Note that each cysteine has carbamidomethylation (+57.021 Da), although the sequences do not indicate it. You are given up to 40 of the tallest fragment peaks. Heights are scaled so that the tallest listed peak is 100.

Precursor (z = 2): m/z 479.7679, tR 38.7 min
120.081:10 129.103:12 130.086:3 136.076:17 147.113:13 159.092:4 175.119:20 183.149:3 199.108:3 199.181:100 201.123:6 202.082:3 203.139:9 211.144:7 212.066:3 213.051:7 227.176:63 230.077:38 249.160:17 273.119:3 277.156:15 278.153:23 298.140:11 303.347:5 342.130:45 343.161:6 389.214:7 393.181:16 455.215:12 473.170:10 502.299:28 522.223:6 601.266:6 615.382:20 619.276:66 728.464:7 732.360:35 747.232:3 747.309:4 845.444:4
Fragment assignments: 147.11: y1 +K; 278.15: y2 +M; 393.18: y3 +D; 522.22: y4 +E; 619.28: y5 +P; 732.36: y6 +L; 845.44: y7 +L; 227.18: b2 +IL; 129.10: y1-H2O; 130.09: y1-NH3; 601.27: y5-H2O; 199.18: a2; 183.15: int. LP-CO; 211.14: int. LP; 342.13: int. PED; 455.22: int. LPED; 473.17: int. PEDM
Leading candidate: ILLPEDMK [99%]
Modified residues: none
Chemical formula: C43H75N9O13S
Precursor mass error: +0.8 ppm
Explained intensity: 63%
Bonds covered: 7 of 7
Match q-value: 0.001
Taxon: Macrostomum lignano
Residues the ladder does not order: none

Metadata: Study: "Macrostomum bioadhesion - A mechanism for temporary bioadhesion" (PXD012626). The biological material was derived from Macrostomum lignano. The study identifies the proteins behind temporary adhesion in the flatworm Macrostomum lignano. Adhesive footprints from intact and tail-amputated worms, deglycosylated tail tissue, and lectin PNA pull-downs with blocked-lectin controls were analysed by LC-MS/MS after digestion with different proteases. Conditions of this sample: strain: DV1; material: tail tissue; extract: deglycosylated. Peptides were generated by digestion with trypsin. The peptide ions were fragmented by HCD; the mass spectrometer was Q Exactive.